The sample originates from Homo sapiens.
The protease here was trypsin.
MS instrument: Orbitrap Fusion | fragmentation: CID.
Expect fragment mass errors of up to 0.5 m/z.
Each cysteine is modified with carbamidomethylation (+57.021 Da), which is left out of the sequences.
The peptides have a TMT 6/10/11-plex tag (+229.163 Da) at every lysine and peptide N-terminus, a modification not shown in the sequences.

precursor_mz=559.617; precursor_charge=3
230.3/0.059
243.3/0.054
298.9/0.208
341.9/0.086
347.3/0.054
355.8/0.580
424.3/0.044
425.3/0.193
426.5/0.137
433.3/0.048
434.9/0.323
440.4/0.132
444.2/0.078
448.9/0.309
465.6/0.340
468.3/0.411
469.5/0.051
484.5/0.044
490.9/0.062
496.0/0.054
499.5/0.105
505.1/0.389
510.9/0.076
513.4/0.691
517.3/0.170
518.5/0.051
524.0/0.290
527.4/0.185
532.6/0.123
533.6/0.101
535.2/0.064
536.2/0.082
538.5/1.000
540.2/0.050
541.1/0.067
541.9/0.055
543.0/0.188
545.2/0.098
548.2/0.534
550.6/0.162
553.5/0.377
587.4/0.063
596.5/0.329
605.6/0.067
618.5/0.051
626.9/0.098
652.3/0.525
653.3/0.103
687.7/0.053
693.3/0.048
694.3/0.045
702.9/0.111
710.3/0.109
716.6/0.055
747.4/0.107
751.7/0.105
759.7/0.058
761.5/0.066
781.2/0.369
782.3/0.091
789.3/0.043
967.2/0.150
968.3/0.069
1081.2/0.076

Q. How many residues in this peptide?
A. 11 residues.

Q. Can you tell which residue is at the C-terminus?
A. Residue: arginine (R).

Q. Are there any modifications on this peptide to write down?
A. Modifications to report: none.

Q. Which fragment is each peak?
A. b3++ (298.9), b4++ (355.8), y3 (425.3), b5++ (448.9), b2 (468.3), b2 isotope (469.5), y7++ (484.5), b6++ (513.4), y4-NH3 (536.2), b3 (596.5), y9++ (605.6), b8++ (626.9), y5 (652.3), y5 isotope (653.3), b4 (710.3), y6 (781.2), y6 isotope (782.3)

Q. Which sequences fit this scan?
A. THQNWEVQYSR (confidence 0.99)

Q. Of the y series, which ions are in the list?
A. y3, y5, y6, y7 and y9.

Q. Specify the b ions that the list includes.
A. b2, b3, b4, b5, b6 and b8.